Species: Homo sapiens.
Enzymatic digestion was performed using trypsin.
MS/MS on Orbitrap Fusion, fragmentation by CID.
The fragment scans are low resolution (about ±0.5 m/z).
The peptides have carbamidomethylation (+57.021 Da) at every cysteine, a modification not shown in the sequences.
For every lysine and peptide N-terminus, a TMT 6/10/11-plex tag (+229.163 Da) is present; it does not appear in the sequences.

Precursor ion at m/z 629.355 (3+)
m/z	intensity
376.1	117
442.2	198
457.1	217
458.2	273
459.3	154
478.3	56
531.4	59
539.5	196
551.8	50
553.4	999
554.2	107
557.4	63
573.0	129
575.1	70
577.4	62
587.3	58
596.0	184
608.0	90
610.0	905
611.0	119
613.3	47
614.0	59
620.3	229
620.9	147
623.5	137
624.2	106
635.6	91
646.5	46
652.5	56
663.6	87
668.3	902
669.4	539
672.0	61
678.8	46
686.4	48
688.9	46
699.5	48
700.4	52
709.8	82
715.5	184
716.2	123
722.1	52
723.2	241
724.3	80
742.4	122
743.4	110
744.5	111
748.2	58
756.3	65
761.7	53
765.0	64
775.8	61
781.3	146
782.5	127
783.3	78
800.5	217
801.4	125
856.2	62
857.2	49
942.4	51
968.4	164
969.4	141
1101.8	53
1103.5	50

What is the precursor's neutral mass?
Computed: 1885.043 Da. Method: (m/z − 1.00728) × 3.

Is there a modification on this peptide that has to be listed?
No.

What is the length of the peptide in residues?
14 residues in total.

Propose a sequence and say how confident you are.
  LVNWPEHLPEPAVR [very strong]

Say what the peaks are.
m/z 442.2: y4+
m/z 668.3: y6+
m/z 781.3: y7+
m/z 573.0: y10++
m/z 742.4: b4+
m/z 968.4: b6+
m/z 553.4: b7++
m/z 610.0: b8++
m/z 723.2: y12++ or b10++
m/z 623.5: parent-H2O+++

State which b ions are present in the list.
b4, b6, b7 and b8.